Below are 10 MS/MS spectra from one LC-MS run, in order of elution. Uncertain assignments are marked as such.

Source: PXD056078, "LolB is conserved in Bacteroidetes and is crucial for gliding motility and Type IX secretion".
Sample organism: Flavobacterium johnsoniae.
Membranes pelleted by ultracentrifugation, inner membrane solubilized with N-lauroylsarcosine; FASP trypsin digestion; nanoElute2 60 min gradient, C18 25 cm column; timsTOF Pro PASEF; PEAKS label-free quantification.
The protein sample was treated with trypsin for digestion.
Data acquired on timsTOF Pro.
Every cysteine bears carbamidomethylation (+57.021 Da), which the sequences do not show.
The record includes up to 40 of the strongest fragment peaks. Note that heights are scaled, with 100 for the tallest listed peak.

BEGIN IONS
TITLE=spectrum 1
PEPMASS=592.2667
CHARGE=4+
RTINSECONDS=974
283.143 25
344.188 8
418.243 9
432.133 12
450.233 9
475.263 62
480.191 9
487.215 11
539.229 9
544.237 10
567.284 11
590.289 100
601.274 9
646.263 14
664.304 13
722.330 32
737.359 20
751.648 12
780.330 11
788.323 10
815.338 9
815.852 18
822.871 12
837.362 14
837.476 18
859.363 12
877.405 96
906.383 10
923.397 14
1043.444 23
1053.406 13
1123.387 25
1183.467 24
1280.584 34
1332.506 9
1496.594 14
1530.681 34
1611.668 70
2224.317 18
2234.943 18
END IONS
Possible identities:
* LDQHGNGNSYGKDQDFDGGSVR [strong]
Share of listed intensity explained: 53%
Bonds covered: 9 of 21
Labelled peaks: 418.243 (y4), 475.263 (y5), 590.289 (y6), 737.359 (y7), 1280.584 (y12), 1530.681 (y14), 822.871 (y15²⁺), 751.648 (y21³⁺), 722.330 (b7), 923.397 (b9), 815.338 (b15²⁺), 344.188 (y3-NH3), 539.229 (y10-H2O²⁺), 2234.943 (y21-H2O), 906.383 (b9-NH3), 1611.668 (b15-H2O), 487.215 (internal-KDQD)

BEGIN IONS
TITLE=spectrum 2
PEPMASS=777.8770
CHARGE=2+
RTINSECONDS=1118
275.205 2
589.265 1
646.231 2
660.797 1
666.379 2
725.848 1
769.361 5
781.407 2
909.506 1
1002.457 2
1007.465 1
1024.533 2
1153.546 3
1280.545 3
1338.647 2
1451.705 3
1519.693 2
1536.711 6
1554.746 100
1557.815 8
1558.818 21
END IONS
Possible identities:
* NTWEDKDLYDKK [strong]
Share of listed intensity explained: 70%
Bonds covered: 6 of 11
Labelled peaks: 275.205 (y2), 666.379 (y5), 781.407 (y6), 909.506 (y7), 1024.533 (y8), 1002.457 (b8), 1280.545 (b10), 769.361 (precursor-NH3²⁺), 1554.746 (precursor)

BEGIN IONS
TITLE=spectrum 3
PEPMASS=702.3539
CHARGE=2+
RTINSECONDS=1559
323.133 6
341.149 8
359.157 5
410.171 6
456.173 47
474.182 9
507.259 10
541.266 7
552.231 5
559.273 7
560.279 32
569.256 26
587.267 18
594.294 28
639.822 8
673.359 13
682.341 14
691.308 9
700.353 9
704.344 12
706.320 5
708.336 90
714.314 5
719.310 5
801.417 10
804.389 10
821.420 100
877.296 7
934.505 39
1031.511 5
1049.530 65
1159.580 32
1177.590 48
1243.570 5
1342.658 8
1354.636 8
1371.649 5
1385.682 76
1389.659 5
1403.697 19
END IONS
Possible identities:
* QPFTEQLPSSNR [strong]
Share of listed intensity explained: 11%
Bonds covered: 4 of 11
Labelled peaks: 560.279 (y5), 673.359 (y6), 801.417 (y7), 1031.511 (y9), 507.259 (y9-H2O²⁺), 714.314 (b6-NH3), 1403.697 (precursor)

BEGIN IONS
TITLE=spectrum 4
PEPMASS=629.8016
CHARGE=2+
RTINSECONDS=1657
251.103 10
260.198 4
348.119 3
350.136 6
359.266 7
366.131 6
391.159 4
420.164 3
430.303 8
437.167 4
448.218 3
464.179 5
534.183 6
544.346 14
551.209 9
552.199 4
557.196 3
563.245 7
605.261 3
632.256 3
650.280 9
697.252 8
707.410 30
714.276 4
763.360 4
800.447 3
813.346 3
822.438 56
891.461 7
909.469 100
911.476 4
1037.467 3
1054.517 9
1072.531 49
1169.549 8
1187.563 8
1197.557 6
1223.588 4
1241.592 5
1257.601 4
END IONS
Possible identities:
* ADYSDYNAVIK [very strong]
Share of listed intensity explained: 81%
Bonds covered: 9 of 10
Labelled peaks: 260.198 (y2), 359.266 (y3), 430.303 (y4), 544.346 (y5), 707.410 (y6), 822.438 (y7), 909.469 (y8), 1072.531 (y9), 1187.563 (y10), 350.136 (b3), 437.167 (b4), 552.199 (b5), 891.461 (y8-H2O), 1054.517 (y9-H2O), 1169.549 (y10-H2O), 534.183 (b5-H2O), 697.252 (b6-H2O), 251.103 (internal-YS), 348.119 (internal-DYS-H2O), 366.131 (internal-DYS), 448.218 (internal-YNAV), 464.179 (internal-DYNA)

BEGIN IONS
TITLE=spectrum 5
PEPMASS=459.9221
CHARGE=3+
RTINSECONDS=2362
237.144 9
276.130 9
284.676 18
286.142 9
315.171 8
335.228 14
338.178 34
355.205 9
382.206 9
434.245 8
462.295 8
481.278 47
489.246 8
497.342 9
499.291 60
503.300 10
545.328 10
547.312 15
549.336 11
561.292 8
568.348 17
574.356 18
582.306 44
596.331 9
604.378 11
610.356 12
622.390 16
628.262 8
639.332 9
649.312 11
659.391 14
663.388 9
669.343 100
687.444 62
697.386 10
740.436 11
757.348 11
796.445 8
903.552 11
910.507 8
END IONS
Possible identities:
* DGVKVPISMIYR [strong]
Share of listed intensity explained: 45%
Bonds covered: 5 of 11
Labelled peaks: 338.178 (y2), 582.306 (y4), 669.343 (y5), 499.291 (b5), 596.331 (b6), 796.445 (b8), 434.245 (y3-NH3), 382.206 (b4-H2O), 481.278 (b5-H2O)

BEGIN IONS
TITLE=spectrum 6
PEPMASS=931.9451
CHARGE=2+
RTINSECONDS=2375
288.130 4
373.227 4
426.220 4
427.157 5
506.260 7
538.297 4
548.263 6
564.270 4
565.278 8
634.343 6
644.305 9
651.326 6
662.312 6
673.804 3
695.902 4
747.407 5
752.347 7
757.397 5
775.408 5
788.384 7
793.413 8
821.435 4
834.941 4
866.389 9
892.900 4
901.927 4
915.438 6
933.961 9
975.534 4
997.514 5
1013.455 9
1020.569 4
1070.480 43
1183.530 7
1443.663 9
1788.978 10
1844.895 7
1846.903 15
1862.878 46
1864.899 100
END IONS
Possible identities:
* GFTLSSSIGFNTSNSESK [strong]
Share of listed intensity explained: 37%
Bonds covered: 6 of 17
Labelled peaks: 564.270 (y5), 752.347 (y7), 866.389 (y8), 1013.455 (y9), 1070.480 (y10), 506.260 (b5), 793.413 (b8), 997.514 (b10), 288.130 (b3-H2O), 662.312 (b7-H2O), 775.408 (b8-H2O), 1862.878 (precursor)

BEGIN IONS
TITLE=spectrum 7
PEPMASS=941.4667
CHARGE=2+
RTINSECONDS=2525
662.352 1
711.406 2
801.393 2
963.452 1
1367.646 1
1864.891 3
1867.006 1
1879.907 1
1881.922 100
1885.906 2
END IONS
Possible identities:
* KGESIFTGVDDAEWLSK [weak]
Labelled peaks: 963.452 (y8), 1367.646 (y12), 662.352 (b6), 1881.922 (precursor)

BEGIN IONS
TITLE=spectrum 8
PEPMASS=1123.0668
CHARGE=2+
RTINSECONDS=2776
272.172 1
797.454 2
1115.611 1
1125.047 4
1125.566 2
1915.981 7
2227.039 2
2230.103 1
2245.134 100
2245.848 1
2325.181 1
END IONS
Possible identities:
* EAQKLNIPVFAMVDTNSDPR [weak]
Labelled peaks: 272.172 (y2), 797.454 (b7), 2245.134 (precursor)

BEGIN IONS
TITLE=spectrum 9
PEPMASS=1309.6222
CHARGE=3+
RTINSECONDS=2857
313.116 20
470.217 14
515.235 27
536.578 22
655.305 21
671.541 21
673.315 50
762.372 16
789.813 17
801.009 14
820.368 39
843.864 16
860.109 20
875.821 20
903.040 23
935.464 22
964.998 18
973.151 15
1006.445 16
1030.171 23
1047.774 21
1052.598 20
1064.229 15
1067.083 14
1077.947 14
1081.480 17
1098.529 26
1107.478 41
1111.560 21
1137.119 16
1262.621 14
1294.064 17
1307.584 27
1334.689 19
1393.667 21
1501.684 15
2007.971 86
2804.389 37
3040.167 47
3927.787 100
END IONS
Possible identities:
* DNTALGTPNVNYGTQTTGLPGGDYIVTVTDANGCSLNR [weak]
Labelled peaks: 820.368 (y7), 1006.445 (y9), 1107.478 (y10), 1307.584 (y12), 515.235 (b5), 673.315 (b7), 313.116 (b3-H2O), 655.305 (b7-H2O)

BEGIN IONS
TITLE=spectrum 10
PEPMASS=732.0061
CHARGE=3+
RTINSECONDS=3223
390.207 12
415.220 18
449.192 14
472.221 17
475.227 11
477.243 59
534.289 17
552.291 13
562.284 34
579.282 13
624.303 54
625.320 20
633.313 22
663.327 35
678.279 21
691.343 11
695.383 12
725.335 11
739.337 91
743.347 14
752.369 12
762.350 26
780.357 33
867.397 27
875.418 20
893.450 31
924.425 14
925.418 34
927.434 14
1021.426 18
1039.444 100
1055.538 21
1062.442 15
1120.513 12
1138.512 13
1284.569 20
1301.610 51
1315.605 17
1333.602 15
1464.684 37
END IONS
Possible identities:
* SMFTLAEIYVDGQDFSNTR [very strong]
Share of listed intensity explained: 58%
Bonds covered: 10 of 18
Labelled peaks: 390.207 (y3), 477.243 (y4), 624.303 (y5), 739.337 (y6), 867.397 (y7), 924.425 (y8), 1039.444 (y9), 1138.512 (y10), 780.357 (b7), 893.450 (b8), 1021.426 (y9-H2O), 1120.513 (y10-H2O), 1284.569 (y11-NH3), 449.192 (b4-H2O), 633.313 (b6-H2O), 762.350 (b7-H2O), 875.418 (b8-H2O), 752.369 (a7), 415.220 (internal-TLAE)